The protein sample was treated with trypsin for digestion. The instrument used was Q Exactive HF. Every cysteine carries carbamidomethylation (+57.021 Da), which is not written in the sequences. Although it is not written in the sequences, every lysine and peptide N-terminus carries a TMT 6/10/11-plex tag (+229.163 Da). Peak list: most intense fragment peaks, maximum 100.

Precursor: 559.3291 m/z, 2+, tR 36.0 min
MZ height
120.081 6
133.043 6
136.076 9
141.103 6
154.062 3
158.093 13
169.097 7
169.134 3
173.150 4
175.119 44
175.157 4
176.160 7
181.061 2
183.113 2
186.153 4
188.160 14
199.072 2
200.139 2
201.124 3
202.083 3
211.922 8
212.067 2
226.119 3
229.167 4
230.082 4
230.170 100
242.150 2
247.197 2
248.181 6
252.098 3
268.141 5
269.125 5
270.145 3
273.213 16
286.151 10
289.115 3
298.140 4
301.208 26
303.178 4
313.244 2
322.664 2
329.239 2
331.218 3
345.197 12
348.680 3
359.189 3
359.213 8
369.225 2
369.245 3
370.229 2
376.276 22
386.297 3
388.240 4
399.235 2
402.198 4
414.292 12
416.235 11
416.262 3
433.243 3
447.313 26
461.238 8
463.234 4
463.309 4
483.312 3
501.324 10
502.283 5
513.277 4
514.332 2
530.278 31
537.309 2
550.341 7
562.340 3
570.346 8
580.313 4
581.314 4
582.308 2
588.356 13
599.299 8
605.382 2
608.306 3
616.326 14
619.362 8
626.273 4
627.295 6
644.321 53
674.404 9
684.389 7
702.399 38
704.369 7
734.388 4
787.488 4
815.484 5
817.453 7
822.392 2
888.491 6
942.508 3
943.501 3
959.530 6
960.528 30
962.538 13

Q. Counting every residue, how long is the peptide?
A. 8 residues long.

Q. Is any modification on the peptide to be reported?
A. No modifications to list.

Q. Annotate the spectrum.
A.
175.12 → y1
303.18 → y2
416.26 → y3
704.37 → y6
817.45 → y7
301.21 → b1
414.29 → b2
501.32 → b3
588.36 → b4
702.40 → b5
815.48 → b6
158.09 → y1-NH3
286.15 → y2-NH3
399.24 → y3-NH3
513.28 → y4-NH3
483.31 → b3-H2O
570.35 → b4-H2O
684.39 → b5-H2O
273.21 → a1
386.30 → a2
674.40 → a5
787.49 → a6
289.12 → int(SSN)
402.20 → int(LSSN)
230.17 → intact tag

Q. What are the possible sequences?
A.
- ALSSNIQR, confident

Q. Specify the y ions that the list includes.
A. y1, y2, y3, y6 and y7.